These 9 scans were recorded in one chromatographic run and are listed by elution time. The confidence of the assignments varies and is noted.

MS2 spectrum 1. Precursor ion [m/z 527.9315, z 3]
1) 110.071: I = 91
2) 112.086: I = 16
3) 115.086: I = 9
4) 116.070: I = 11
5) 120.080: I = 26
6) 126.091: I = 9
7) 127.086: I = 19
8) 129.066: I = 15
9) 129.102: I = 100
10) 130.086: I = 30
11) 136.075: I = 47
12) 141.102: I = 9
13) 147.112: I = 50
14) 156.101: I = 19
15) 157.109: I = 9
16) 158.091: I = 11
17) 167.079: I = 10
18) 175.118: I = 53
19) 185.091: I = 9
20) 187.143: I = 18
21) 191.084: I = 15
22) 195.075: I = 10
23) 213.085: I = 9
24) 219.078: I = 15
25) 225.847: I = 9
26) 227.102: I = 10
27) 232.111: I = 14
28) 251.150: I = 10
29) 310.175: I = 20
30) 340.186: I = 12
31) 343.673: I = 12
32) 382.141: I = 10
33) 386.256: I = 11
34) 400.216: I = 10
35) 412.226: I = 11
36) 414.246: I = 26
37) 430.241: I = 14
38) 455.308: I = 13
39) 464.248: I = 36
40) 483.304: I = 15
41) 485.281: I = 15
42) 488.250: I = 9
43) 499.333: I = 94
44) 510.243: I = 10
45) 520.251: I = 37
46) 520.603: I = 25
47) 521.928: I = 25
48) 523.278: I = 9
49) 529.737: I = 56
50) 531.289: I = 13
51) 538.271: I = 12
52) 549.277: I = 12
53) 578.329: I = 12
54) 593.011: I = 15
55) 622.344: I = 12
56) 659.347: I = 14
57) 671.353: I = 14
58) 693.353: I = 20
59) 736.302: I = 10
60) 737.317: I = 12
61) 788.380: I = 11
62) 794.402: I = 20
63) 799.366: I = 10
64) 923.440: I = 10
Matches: {"RTATTQETDGFQVK": "99%"}
Formula: C66H108N20O25; Precursor neutral mass: 1580.773 Da; Peptide ends: one end was not made by the enzyme
Assigned peaks: 112.086 is R-NH3 immonium, 120.080 is F immonium, 129.102 is y1-H2O, 130.086 is y1-NH3, 147.112 is y1, 412.226 is b4-H2O, 430.241 is b4, 521.928 is p-H2O+++, 531.289 is b5, 578.329 is y5, 659.347 is b6, 693.353 is y6, 788.380 is b7, 794.402 is y7, 923.440 is y8

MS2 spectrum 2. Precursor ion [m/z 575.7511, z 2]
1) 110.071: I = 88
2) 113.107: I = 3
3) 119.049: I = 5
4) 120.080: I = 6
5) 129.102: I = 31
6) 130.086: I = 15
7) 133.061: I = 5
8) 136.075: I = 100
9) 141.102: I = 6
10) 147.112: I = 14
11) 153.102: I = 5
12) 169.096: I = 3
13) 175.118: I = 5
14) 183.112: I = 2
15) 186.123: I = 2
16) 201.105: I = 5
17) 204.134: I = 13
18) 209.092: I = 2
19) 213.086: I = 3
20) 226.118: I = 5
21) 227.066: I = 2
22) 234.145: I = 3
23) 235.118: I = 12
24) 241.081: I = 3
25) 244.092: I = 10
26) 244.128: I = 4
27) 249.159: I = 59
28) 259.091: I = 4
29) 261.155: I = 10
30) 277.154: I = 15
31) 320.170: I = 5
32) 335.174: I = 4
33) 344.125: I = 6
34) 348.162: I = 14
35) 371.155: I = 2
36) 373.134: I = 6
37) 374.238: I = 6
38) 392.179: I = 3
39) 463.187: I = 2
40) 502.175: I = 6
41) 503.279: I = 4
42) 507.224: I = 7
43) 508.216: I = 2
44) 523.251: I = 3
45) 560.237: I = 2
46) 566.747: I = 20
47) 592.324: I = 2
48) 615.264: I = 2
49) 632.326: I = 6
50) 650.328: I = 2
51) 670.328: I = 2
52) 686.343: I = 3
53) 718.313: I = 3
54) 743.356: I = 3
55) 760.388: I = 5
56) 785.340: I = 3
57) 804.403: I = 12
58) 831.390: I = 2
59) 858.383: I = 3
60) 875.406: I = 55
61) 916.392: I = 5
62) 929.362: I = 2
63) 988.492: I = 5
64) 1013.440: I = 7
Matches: {"HPMDFSTM(+57.02)K": "70%"}
Precursor neutral mass: 1149.488 Da
Assigned peaks: 110.071 is H immonium, 120.080 is F immonium, 129.102 is y1-H2O, 130.086 is y1-NH3, 147.112 is y1, 235.118 is b2, 335.174 is y2, 344.125 is internal PMD, 507.224 is y8++, 523.251 is y4, 566.747 is p-H2O++, 785.340 is y6, 916.392 is y7, 1013.440 is y8

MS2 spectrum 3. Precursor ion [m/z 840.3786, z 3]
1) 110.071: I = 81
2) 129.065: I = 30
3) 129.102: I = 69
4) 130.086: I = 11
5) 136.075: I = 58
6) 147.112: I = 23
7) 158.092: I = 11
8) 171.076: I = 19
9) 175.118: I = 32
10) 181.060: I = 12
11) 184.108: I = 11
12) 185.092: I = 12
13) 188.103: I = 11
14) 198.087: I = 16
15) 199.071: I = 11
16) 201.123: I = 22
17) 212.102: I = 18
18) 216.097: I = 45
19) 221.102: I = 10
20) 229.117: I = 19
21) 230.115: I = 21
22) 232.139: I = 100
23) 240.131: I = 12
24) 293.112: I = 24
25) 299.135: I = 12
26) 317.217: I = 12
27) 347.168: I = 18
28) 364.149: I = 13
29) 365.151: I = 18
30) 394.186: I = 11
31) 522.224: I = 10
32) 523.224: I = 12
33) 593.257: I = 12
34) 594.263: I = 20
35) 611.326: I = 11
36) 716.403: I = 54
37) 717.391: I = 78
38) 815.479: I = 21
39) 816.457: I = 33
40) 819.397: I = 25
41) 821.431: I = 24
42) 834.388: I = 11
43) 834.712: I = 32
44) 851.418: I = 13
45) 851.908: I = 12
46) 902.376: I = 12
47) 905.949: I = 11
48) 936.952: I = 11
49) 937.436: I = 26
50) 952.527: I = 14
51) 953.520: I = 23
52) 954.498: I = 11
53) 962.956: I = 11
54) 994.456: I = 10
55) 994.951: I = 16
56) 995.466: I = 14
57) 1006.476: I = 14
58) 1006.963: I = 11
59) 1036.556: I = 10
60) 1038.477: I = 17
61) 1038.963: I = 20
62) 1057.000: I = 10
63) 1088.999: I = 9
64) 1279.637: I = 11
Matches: {"GATNTSNGDTKENEM(+15.99)HVGSLLN(+0.98)GR": "90%"}
Formula: C99H163N33O42S; Precursor neutral mass: 2518.114 Da
Assigned peaks: 110.071 is H immonium, 129.065 is b2, 158.092 is y1-NH3, 175.118 is y1, 212.102 is b3-H2O, 230.115 is b3, 232.139 is y2, 347.168 is y3, 717.391 is y7, 816.457 is y8, 834.388 is p-H2O+++, 834.712 is p-NH3+++, 851.418 is y15++, 937.436 is y17++, 953.520 is y9, 994.456 is y18++, 994.951 is y18++ 13C, 1036.556 is y10-CH4SO, 1279.637 is y12-CH4SO

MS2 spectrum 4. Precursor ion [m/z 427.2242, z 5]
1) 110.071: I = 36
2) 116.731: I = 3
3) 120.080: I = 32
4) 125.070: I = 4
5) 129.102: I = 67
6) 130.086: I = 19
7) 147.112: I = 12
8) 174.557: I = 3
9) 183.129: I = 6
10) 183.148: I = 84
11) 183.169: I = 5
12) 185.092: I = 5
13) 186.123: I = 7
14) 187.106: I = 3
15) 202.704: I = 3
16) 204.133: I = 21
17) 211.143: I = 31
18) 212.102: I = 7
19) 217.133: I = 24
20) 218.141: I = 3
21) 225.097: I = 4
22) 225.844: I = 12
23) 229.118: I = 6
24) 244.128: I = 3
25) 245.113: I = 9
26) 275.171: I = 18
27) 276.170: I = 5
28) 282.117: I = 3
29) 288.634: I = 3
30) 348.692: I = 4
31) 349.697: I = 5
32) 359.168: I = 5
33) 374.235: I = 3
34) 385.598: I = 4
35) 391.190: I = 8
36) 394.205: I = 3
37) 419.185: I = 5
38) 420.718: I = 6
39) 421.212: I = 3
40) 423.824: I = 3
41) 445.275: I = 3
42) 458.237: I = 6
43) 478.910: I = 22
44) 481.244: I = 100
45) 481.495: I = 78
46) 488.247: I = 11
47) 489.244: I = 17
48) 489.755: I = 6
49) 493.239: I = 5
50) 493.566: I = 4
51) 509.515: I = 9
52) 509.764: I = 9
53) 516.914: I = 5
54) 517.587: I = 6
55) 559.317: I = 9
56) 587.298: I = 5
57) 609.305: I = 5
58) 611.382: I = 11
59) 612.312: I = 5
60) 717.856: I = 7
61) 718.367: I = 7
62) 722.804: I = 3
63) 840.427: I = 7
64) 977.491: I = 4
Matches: {"PLPFKDPNFVHSGHGGAVAGK": "99%"}
Formula: C98H146N28O26; Precursor neutral mass: 2131.085 Da
Assigned peaks: 110.071 is H immonium, 120.080 is F immonium, 129.102 is y1-H2O, 130.086 is y1-NH3, 147.112 is y1, 183.148 is a2, 186.123 is y2-H2O, 187.106 is y2-NH3, 204.133 is y2, 211.143 is b2, 212.102 is internal PN, 225.097 is internal HS, 244.128 is internal KD, 275.171 is y3, 276.170 is internal FK, 282.117 is internal HSG, 348.692 is y8++, 349.697 is b6++, 359.168 is internal PNF, 374.235 is y4, 420.718 is y10++, 423.824 is p-NH3^5, 445.275 is y5, 458.237 is internal PNFV, 478.910 is y15+++, 488.247 is internal PFKD, 489.244 is y11++, 559.317 is y7, 612.312 is y13++, 717.856 is y15++, 840.427 is y10, 977.491 is y11

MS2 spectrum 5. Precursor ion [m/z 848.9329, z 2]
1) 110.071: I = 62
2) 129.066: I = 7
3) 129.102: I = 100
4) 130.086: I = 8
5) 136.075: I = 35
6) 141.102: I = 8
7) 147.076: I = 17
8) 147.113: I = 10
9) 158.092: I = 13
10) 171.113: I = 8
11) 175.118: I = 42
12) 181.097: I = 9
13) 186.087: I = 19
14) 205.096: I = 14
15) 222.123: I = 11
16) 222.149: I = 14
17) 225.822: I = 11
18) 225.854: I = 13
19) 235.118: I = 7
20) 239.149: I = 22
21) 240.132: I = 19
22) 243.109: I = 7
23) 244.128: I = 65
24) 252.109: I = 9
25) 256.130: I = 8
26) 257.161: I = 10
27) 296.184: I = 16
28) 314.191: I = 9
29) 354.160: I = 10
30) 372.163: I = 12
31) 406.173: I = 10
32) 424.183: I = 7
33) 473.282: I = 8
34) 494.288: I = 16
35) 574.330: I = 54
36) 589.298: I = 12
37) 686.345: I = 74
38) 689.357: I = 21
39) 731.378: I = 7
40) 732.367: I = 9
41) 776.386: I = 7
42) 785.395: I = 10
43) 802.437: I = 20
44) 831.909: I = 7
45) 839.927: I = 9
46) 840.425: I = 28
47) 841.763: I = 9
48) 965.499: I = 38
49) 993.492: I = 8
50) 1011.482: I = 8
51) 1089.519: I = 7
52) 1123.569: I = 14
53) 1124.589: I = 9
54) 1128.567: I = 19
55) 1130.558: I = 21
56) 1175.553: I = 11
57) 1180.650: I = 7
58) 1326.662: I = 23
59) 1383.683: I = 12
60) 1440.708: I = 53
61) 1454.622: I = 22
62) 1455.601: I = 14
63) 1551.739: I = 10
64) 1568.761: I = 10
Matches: {"KQGGPTYYIDTNALR": "99%"}
Formula: C75H117N21O24; Precursor neutral mass: 1695.851 Da; Peptide ends: one end was not made by the enzyme
Assigned peaks: 136.075 is Y immonium, 158.092 is y1-NH3, 175.118 is y1, 239.149 is b2-H2O, 240.132 is b2-NH3, 243.109 is internal QGG, 256.130 is internal GPT, 257.161 is b2, 473.282 is y4, 574.330 is y5, 689.357 is y6, 732.367 is b7, 776.386 is y14-NH3++, 802.437 is y7, 839.927 is p-H2O++, 840.425 is p-NH3++, 965.499 is y8, 1128.567 is y9, 1326.662 is y11, 1383.683 is y12, 1440.708 is y13, 1551.739 is y14-NH3, 1568.761 is y14

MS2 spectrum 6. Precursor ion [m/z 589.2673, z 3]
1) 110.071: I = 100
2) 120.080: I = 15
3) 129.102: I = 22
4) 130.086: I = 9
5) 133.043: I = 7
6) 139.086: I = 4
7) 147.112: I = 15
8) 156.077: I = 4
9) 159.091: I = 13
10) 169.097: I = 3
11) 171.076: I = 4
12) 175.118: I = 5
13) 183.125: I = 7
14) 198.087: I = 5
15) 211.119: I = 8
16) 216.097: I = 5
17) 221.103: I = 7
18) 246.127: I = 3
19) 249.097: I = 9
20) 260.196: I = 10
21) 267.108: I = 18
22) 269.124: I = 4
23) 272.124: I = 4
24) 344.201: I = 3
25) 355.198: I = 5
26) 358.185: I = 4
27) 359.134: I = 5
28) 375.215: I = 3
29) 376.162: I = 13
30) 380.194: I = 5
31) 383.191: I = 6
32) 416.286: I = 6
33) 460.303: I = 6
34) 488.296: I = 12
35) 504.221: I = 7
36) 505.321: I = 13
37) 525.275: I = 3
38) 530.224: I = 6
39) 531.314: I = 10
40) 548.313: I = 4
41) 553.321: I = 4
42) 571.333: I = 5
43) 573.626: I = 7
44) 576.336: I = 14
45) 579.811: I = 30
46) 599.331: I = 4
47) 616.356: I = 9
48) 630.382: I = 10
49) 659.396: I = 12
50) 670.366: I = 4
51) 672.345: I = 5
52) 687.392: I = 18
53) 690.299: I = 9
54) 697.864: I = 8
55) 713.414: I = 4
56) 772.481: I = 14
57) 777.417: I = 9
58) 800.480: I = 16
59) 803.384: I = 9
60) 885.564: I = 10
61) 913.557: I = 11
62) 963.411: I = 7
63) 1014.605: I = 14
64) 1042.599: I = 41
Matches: {"KPGQNFMC(+57.02)LWQS(-18.01)C(+57.02)K": "90%"}
Formula: C77H116N22O20S3; Precursor neutral mass: 1764.780 Da
Assigned peaks: 120.080 is F immonium, 129.102 is y1-H2O, 130.086 is y1-NH3, 133.043 is C(cam) immonium, 147.112 is y1, 159.091 is W immonium, 359.134 is y3-NH3, 376.162 is y3, 504.221 is y4, 525.275 is b5, 672.345 is b6, 690.299 is y5, 803.384 is b7, 963.411 is b8

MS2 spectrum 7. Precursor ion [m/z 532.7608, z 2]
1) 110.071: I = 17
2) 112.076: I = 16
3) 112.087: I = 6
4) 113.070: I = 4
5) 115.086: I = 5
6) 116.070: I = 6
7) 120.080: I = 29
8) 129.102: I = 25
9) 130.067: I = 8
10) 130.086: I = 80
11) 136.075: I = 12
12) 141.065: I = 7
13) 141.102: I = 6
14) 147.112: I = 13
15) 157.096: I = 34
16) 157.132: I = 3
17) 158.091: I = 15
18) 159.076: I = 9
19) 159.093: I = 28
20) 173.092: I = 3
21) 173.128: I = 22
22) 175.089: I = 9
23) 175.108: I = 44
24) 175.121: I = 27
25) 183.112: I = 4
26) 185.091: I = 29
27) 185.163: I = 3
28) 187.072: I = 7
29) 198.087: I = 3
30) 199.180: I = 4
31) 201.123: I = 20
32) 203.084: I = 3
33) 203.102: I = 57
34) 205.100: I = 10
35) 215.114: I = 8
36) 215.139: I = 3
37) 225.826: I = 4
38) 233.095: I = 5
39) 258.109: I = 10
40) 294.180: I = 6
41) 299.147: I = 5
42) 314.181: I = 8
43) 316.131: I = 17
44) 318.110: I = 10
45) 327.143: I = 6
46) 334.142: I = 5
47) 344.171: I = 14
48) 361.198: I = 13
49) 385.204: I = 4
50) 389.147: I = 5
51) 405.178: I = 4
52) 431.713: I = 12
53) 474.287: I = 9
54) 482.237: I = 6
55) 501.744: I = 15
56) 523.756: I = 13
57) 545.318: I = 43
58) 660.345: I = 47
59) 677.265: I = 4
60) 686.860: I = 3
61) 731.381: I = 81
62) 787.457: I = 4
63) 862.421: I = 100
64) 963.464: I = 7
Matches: {"TTMADALWR": "99%"}
Formula: C46H73N13O14S; Precursor neutral mass: 1063.507 Da; Peptide ends: one end was not made by the enzyme
Assigned peaks: 112.087 is R-NH3 immonium, 158.091 is y1-NH3, 159.076 is internal AD-CO, 159.093 is W immonium, 175.089 is internal MA-CO, 175.108 is a2, 175.121 is y1, 185.091 is b2-H2O, 187.072 is internal AD, 203.084 is internal MA, 203.102 is b2, 205.100 is internal TM-CO, 233.095 is internal TM, 258.109 is internal ADA, 316.131 is b3-H2O, 318.110 is internal MAD, 334.142 is b3, 344.171 is y2-NH3, 361.198 is y2, 389.147 is internal MADA, 405.178 is b4, 431.713 is y7++, 474.287 is y3, 482.237 is y8++, 523.756 is p-H2O++, 545.318 is y4, 660.345 is y5, 731.381 is y6, 862.421 is y7, 963.464 is y8

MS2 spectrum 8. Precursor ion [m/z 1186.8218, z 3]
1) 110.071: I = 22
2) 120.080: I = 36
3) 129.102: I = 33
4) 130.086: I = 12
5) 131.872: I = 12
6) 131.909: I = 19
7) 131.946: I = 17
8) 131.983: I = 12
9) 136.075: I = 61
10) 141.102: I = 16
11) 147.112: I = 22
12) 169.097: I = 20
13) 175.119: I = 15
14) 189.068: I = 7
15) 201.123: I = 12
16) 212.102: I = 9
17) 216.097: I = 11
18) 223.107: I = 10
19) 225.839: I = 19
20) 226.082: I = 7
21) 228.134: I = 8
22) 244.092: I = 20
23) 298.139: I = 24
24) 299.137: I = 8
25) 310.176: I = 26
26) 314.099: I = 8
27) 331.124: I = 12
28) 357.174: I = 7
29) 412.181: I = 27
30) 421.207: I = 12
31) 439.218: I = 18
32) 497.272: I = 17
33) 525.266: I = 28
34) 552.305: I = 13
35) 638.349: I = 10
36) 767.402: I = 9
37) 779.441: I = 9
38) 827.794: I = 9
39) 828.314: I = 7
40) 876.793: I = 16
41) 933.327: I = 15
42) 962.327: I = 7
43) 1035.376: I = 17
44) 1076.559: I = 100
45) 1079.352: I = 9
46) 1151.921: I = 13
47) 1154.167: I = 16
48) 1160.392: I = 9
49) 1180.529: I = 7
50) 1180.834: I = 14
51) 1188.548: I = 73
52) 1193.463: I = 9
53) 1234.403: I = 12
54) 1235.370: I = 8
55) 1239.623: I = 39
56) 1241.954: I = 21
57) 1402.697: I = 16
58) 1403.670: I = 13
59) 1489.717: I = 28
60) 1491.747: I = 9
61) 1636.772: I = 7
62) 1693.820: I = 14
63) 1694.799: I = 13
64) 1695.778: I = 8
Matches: {"MGS(+79.97)GDSSRSC(+57.02)ETSSQDLGFSYYPAENLIEYK": "20%", "MGSGDS(+79.97)SRSC(+57.02)ETSSQDLGFSYYPAENLIEYK": "20%", "MGSGDSS(+79.97)RSC(+57.02)ETSSQDLGFSYYPAENLIEYK": "15%", "MGSGDSSRS(+79.97)C(+57.02)ETSSQDLGFSYYPAENLIEYK": "15%"}
The fragments leave the site open.
Precursor neutral mass: 3557.444 Da
Assigned peaks under the best match: 120.080 is F immonium, 129.102 is y1-H2O, 130.086 is y1-NH3, 136.075 is Y immonium, 141.102 is internal PA-CO, 147.112 is y1, 169.097 is internal PA, 189.068 is b2, 216.097 is internal SQ, 228.134 is internal NL, 244.092 is internal QD, 298.139 is internal PAE, 310.176 is y2, 331.124 is internal SQD, 357.174 is internal QDL, 412.181 is internal PAEN, 421.207 is y3-H2O, 439.218 is y3, 525.266 is internal PAENL, 552.305 is y4, 638.349 is internal PAENLI, 779.441 is y6, 827.794 is b16-H3PO4++, 876.793 is b16++, 933.327 is b17++, 1035.376 is b19++, 1076.559 is y9, 1151.921 is b21-NH3++, 1154.167 is p-H3PO4+++, 1180.834 is p-H2O+++, 1234.403 is b11, 1239.623 is y10, 1241.954 is b22++, 1402.697 is y11, 1489.717 is y12, 1636.772 is y13, 1693.820 is y14

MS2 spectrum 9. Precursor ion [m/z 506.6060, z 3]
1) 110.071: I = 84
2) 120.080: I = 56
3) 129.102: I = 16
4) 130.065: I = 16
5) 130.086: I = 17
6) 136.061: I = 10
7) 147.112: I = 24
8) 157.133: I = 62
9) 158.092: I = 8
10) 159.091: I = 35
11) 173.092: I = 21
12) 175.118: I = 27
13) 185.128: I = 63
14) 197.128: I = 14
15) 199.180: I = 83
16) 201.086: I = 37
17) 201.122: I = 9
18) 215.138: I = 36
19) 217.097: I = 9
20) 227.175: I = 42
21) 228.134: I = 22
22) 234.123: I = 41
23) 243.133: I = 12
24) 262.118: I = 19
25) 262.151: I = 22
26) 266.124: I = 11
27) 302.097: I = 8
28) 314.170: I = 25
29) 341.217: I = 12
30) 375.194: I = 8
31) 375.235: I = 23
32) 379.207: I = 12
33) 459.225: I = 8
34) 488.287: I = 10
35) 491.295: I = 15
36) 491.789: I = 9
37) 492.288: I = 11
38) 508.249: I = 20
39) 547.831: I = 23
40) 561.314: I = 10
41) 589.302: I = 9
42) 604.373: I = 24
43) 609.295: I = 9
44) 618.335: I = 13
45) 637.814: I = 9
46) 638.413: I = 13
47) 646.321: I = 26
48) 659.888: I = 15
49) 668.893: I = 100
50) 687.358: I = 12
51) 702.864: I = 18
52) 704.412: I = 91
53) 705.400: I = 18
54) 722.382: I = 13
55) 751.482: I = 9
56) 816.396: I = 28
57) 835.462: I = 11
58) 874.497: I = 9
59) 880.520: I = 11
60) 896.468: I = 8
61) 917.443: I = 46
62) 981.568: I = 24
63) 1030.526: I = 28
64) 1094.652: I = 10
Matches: {"ILNFLTES(-18.01)GWISR": "85%"}
Formula: C71H108N18O19; Precursor neutral mass: 1516.796 Da
Assigned peaks: 120.080 is F immonium, 158.092 is y1-NH3, 159.091 is W immonium, 175.118 is y1, 199.180 is a2, 227.175 is b2, 262.151 is y2, 341.217 is b3, 375.235 is y3, 459.225 is y8++, 488.287 is b4, 561.314 is y4, 589.302 is y10++, 618.335 is y5, 637.814 is y11-NH3++, 646.321 is y11++, 687.358 is y6, 702.864 is y12++, 816.396 is y7, 917.443 is y8, 1030.526 is y9

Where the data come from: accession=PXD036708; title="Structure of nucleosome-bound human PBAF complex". Species: Homo sapiens. Sample details: strain: Expi293F; material: purified recombinant PBAF complex bound to acetylated nucleosome; treatment: DSS cross-linking with ADP-BeF3. Proteins were subjected to digestion with trypsin. Instrument and fragmentation method: Q Exactive, HCD.